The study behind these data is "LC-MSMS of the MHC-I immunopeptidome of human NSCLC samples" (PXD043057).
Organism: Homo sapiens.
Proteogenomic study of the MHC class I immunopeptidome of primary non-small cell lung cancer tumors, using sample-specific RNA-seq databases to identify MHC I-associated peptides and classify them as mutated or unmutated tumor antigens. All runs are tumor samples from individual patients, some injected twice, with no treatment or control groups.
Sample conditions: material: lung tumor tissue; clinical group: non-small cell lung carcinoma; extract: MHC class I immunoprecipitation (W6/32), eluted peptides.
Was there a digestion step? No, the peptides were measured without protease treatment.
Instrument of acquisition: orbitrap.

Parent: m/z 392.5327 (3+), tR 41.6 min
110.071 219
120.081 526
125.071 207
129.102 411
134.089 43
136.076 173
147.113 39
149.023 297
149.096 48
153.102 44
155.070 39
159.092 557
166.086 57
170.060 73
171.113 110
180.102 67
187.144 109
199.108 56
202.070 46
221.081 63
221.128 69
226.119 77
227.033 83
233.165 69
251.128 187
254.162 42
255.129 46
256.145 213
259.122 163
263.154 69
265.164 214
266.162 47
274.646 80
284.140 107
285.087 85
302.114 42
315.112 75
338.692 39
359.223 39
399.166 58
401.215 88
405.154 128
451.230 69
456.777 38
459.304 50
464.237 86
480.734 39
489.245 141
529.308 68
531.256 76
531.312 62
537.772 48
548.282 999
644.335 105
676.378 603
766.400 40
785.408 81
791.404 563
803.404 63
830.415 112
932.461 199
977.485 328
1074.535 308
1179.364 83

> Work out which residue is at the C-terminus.
Phenylalanine (F).

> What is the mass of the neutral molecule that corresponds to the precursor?
Neutral mass = 3 × (m/z − 1.00728) = 1174.576 Da.

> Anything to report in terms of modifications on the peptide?
Negative.

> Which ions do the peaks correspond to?
120.081 = immonium F, 159.092 = immonium W, 166.086 = y(1), 171.113 = a(2), 199.108 = b(2), 226.119 = y(3)²⁺, 254.162 = int PR, 256.145 = int PW-CO, 274.646 = y(4)²⁺, 284.140 = int PW, 302.114 = int WD, 338.692 = y(5)²⁺, 399.166 = int PWD, 451.230 = y(3), 480.734 = y(7)-NH3²⁺, 489.245 = y(7)²⁺, 531.256 = y(4)-NH3, 537.772 = y(8)²⁺, 548.282 = y(4), 676.378 = y(5), 791.404 = y(6), 977.485 = y(7), 1074.535 = y(8)

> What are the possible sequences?
1) TPWDKPREF 0.99

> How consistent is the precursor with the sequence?
The m/z should be 392.5330 in theory, so the error is -0.7 ppm.

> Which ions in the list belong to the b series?
b2.

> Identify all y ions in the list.
y1, y3, y4, y5, y6, y7 and y8.